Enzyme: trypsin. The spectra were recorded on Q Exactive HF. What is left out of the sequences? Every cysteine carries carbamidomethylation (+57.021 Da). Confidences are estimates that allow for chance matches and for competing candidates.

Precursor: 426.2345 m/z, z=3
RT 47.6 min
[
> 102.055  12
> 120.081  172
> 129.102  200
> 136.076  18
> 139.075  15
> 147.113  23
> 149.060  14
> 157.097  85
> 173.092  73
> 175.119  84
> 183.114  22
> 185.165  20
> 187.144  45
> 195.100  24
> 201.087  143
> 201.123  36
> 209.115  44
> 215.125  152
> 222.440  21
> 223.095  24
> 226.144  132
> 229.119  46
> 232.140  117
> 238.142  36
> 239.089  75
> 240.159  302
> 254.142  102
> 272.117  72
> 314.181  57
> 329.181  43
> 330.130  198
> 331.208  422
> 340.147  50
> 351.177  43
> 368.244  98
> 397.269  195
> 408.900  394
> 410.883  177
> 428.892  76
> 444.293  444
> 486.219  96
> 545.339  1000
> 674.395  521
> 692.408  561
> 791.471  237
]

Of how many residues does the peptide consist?
Number of residues: 12.

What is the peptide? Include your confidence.
  GVAEEVFTLVGR, probability 99%

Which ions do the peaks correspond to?
175.119,y1
232.140,y2
331.208,y3
444.293,y4
545.339,y5
692.408,y6
791.471,y7
157.097,b2
486.219,b5
314.181,y3-17
674.395,y6-18
129.102,a2
173.092,internal AE-28
201.087,internal AE
201.123,internal EV-28
229.119,internal EV
330.130,internal AEE
102.055,imm E
120.081,imm F

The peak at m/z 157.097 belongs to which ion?
The ion at m/z 157.097 is b2, corresponding to the first 2 residues (GV), charge 1+.

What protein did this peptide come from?
Citrate synthase (PPAR00522_LOCUS16963, A0A7S0VEM7, Polytomella parva), residues 357 to 368.

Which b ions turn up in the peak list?
b2 and b5.

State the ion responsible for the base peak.
m/z 545.339: y5, the last 5 residues (TLVGR), charge 1+.